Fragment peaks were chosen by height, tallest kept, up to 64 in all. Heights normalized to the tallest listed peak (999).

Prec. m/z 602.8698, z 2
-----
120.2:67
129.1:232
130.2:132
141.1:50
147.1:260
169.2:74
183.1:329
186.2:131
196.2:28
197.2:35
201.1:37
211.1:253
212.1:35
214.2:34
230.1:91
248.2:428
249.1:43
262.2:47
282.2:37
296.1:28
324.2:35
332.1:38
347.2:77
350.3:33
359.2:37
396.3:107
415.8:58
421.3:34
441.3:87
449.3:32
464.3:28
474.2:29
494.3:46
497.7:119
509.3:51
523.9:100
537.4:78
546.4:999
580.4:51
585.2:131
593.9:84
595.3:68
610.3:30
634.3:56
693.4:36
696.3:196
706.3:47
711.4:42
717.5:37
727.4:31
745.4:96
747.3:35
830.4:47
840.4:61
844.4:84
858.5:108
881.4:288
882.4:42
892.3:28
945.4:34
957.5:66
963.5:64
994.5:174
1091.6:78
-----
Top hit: LPIK[Carbamidomethyl]TTFVTK, probability 90%
Molecular formula: C57H97N13O15
Monoisotopic mass: 1203.7227 Da
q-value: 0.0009
Measured neutral mass: 1203.725 Da
Stretches of unproven order: none
Fragment matches: F immonium at 120.2, y(1)-H2O at 129.1, y(1) at 147.1, a(2) at 183.1, b(2) at 211.1, y(2)-H2O at 230.1, y(2) at 248.2, a(3) at 296.1, b(3) at 324.2, y(3) at 347.2, y(7)^2+ at 441.3, y(4) at 494.3, y(8)^2+ at 497.7, b(4) at 509.3, y(9)^2+ at 546.4, prec-H2O^2+ at 593.9, y(5) at 595.3, b(5) at 610.3, b(6)-H2O at 693.4, y(6) at 696.3, b(6) at 711.4, a(7) at 830.4, b(7)-H2O at 840.4, b(7) at 858.5, y(7) at 881.4, y(7) 13C at 882.4, b(8) at 957.5, y(8) at 994.5, y(9) at 1091.6

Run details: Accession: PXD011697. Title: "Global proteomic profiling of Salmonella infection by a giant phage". Organism: Salmonella phage SPN3US. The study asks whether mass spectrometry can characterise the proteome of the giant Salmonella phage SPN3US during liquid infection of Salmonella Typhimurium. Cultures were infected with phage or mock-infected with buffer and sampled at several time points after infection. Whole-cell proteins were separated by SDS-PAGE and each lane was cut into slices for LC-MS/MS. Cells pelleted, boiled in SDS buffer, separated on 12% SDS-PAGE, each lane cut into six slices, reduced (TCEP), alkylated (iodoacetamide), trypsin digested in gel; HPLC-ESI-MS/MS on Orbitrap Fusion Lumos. The digestion used trypsin. Source instrument: Orbitrap Fusion Lumos. Fragments were measured at unit resolution, so match them within 0.5 m/z.